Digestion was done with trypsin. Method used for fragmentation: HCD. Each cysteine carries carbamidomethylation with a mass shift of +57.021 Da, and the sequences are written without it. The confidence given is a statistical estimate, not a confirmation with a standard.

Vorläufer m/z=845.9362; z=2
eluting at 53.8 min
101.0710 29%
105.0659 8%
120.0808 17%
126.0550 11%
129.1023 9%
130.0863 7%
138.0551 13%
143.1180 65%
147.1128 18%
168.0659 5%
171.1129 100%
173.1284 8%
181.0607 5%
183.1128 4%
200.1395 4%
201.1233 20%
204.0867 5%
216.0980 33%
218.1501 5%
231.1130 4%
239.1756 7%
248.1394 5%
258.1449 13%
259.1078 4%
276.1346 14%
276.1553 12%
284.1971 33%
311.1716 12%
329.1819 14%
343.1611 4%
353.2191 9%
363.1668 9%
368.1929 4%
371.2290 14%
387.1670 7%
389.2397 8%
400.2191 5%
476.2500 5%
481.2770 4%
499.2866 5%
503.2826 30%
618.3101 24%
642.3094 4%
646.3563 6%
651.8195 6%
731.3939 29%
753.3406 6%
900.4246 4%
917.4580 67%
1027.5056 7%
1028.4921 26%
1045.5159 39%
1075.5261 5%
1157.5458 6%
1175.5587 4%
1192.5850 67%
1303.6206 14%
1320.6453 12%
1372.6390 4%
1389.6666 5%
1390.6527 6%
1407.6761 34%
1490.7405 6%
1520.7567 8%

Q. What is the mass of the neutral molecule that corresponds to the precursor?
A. 1689.858 Da. Working: subtract the proton mass 1.00728 from the m/z, then multiply by 2.

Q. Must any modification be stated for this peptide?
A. No, nothing to report.

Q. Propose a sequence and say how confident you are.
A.
1. AVLSQFQADLDNLEK	99%

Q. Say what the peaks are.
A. b2 171.1129, y10 1192.5850, y8 917.4580, a2 143.1180, y9 1045.5159, y12 1407.6761, b3 284.1971, internal SQ 216.0980, y4 503.2826, y6 731.3939, Q immonium 101.0710, y9-NH3 1028.4921, y5 618.3101, internal LS 201.1233, y1 147.1128, F immonium 120.0808, y11-NH3 1303.6206, internal LSQ 329.1819, internal QF 276.1346, b4 371.2290, y2-H2O 258.1449, internal LSQ-H2O 311.1716, y11 1320.6453, y2 276.1553, internal SQF 363.1668, y1-H2O 129.1023, b4-H2O 353.2191, y13 1520.7567, y3 389.2397, internal LS-CO 173.1284, y1-NH3 130.0863, y9-H2O 1027.5056, y12-NH3 1390.6527, b6 646.3563, y11-H2O^2 651.8195, b5 499.2866, internal LSQF 476.2500, internal QF-CO 248.1394, y12-H2O 1389.6666, y8-NH3 900.4246, internal LDN 343.1611, y10-NH3 1175.5587, b5-H2O 481.2770, internal LS-H2O 183.1128

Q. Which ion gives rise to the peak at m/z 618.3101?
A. That's y5 at m/z 618.3101, in other words the last 5 residues (DNLEK), charge 1+.

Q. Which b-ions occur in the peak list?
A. b2, b3, b4, b5 and b6.

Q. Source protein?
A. Polyunsaturated fatty acid lipoxygenase ALOX12 (Alox12, P39655), residues 622 to 636.